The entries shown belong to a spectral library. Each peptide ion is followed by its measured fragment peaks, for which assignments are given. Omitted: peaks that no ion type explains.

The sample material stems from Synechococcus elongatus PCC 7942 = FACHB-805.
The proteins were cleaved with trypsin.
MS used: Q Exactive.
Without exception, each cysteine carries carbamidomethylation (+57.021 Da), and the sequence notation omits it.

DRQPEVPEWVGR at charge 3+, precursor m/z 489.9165
101.0713, 93 <imm Q>
102.0553, 91 <imm E>
112.0871, 69 <imm R-NH3>
158.0924, 121 <y1-NH3>
159.0916, 262 <imm W>
175.1188, 381 <y1>
197.1281, 48 <internal VP>
199.1076, 364 <internal PE-CO>
215.1134, 62 <y2-NH3>
227.1025, 511 <internal PE>
232.1400, 128 <y2>
255.1086, 119 <b2-NH3>
258.1594, 90 <internal WV-CO>
272.1353, 185 <b2>
286.1547, 58 <internal WV>
314.1821, 55 <y3-NH3>
331.2085, 195 <y3>
372.1958, 247 <y6^2+>
383.1665, 74 <b3-NH3>
400.1937, 560 <b3>
413.1823, 131 <internal PEW>
511.2628, 87 <internal RQPE>
517.2880, 584 <y4>
598.2938, 299 <a5>
626.2886, 999 <b5>
628.3184, 46 <y5-H2O>
646.3301, 403 <y5>
697.3616, 180 <a6>
725.3567, 235 <b6>
743.3826, 600 <y6>
Assignment confidence: secure, 99%

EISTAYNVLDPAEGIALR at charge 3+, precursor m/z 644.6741
102.0552, 87 <a1>
136.0756, 365 <imm Y>
141.1021, 196 <internal PA-CO>
158.0922, 48 <y1-NH3>
169.0970, 203 <internal PA>
173.1284, 55 <internal IS-CO>
175.1188, 275 <y1>
185.0918, 61 <internal DP-CO>
186.1235, 88 <internal NV-CO>
201.1231, 97 <internal IS>
213.0867, 54 <internal DP>
214.1183, 62 <internal NV>
215.1389, 356 <a2>
225.1232, 57 <b2-H2O>
229.1181, 125 <internal LD>
235.1078, 45 <internal AY>
242.1489, 50 <internal GIA>
243.1337, 128 <b2>
278.1132, 192 <internal YN>
284.1238, 63 <internal DPA>
288.2032, 75 <y2>
298.1397, 99 <internal PAE>
312.1553, 64 <b3-H2O>
349.1499, 56 <internal AYN>
355.1605, 69 <internal PAEG>
359.2393, 104 <y3>
377.1813, 179 <internal YNV>
413.2021, 59 <b4-H2O>
413.7424, 188 <y8^2+>
472.3239, 56 <y4>
484.2403, 107 <b5-H2O>
502.2479, 44 <b5>
529.3454, 370 <y5>
658.3883, 259 <y6>
729.4244, 274 <y7>
779.3550, 47 <b7>
826.4770, 999 <y8>
860.4147, 54 <b8-H2O>
941.5031, 205 <y9>
1054.5858, 101 <y10>
Assignment confidence: secure, 99%

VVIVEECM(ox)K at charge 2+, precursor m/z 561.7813
102.0552, 67 <imm E>
129.1023, 161 <y1-H2O>
130.0863, 63 <y1-NH3>
133.0428, 51 <imm C(cam)>
147.1127, 134 <y1>
171.1491, 999 <a2>
199.1441, 677 <b2>
230.1497, 48 <y2-CH4SO>
294.1480, 101 <y2>
312.2278, 94 <b3>
390.1805, 141 <y3-CH4SO>
454.1787, 99 <y3>
519.2245, 101 <y4-CH4SO>
583.2216, 80 <y4>
648.2650, 189 <y5-CH4SO>
694.2499, 53 <y5-H2O>
712.2645, 174 <y5>
747.3339, 238 <y6-CH4SO>
811.3316, 168 <y6>
860.4174, 256 <y7-CH4SO>
924.4158, 135 <y7>
Assignment confidence: secure, 99%

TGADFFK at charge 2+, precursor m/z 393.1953
101.0713, 114 <internal GA-CO>
120.0809, 999 <imm F>
129.0658, 135 <internal GA>
129.1023, 401 <y1-H2O>
130.0862, 225 <y1-NH3>
131.0815, 358 <a2>
141.0658, 99 <b2-H2O>
147.1126, 407 <y1>
159.0763, 516 <b2>
187.0710, 67 <internal AD>
235.1073, 131 <internal DF-CO>
244.0926, 375 <internal GAD>
263.1021, 124 <internal DF>
267.1492, 123 <internal FF-CO>
276.1700, 76 <y2-H2O>
294.1808, 513 <y2>
295.1433, 53 <internal FF>
334.1396, 123 <internal ADF>
391.1595, 103 <internal GADF>
441.2492, 275 <y3>
556.2765, 153 <y4>
627.3112, 149 <y5>
684.3331, 370 <y6>
Assignment confidence: secure, 99%

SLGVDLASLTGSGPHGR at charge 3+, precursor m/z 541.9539
110.0716, 18 <imm H>
129.1023, 199 <internal GV-CO>
143.1179, 24 <internal LG-CO>
157.0971, 108 <internal GV>
157.1335, 33 <internal LA-CO>
159.0763, 30 <internal AS>
171.1127, 15 <internal LG>
173.1284, 999 <a2>
175.1189, 55 <y1>
183.1126, 25 <b2-H2O>
185.1283, 35 <internal LA>
187.1075, 22 <internal VD-CO>
201.1232, 437 <b2>
215.1024, 18 <internal VD>
215.1390, 22 <internal LT>
229.1182, 135 <internal DL>
232.1402, 71 <y2>
240.1341, 16 <b3-H2O>
254.1496, 43 <internal LAS-H2O>
258.1445, 175 <b3>
272.1237, 202 <internal GVD>
272.1590, 23 <internal LAS>
300.1554, 44 <internal DLA>
305.6564, 14 <y6^2+>
329.2179, 38 <a4>
334.1667, 27 <y7^2+>
357.2134, 27 <b4>
369.1991, 16 <y3>
384.6910, 53 <y8^2+>
385.2083, 17 <internal LGVD>
387.1866, 18 <internal DLAS>
454.2287, 20 <b5-H2O>
466.2514, 49 <y4>
475.7433, 19 <y10-H2O^2+>
484.7492, 22 <y10^2+>
523.2736, 70 <y5>
610.3057, 66 <y6>
650.2991, 21 <y7-NH3>
667.3262, 212 <y7>
750.3596, 21 <y8-H2O>
751.3524, 21 <y8-NH3>
768.3734, 300 <y8>
881.4575, 82 <y9>
950.4775, 21 <y10-H2O>
951.4683, 16 <y10-NH3>
968.4888, 180 <y10>
1021.5122, 16 <y11-H2O>
1022.5064, 16 <y11-NH3>
1039.5262, 119 <y11>
1267.6284, 19 <y13>
Assignment confidence: secure, 99%